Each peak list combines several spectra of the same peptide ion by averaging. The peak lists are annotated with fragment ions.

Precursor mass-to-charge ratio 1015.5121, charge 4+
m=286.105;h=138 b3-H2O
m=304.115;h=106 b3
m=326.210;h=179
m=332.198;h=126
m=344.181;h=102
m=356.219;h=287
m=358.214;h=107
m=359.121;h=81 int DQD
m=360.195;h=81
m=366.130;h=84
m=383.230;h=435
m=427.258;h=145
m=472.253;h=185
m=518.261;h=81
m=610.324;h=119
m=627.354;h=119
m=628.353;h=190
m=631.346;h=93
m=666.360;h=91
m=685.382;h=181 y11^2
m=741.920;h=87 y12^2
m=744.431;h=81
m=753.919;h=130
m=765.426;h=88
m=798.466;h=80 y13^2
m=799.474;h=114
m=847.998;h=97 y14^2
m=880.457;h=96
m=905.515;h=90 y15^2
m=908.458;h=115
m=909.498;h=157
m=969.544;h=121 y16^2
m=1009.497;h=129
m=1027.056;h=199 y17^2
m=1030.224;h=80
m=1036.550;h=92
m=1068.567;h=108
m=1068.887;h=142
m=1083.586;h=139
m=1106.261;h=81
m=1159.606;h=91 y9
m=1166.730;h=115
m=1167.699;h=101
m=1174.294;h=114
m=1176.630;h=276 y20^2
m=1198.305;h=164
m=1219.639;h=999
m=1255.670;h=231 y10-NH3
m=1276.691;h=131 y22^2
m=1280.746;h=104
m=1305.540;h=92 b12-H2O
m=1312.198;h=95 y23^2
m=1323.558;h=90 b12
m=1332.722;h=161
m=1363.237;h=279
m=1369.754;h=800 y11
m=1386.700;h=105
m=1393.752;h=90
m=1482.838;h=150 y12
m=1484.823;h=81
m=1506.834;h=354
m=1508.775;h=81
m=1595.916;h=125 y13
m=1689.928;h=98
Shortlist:
1) SESLSWMQTGDTLALSGELDQDVLLPLWEIREEAVK [90%]
Mods: none | Calculated mass: 4058.0194 Da | Order not shown by the fragments: S1-S3, L4-T12, L15-S16, G17-L19, P26-L27, W28-K36

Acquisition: Sample origin: Escherichia coli. How were the ions fragmented? By HCD.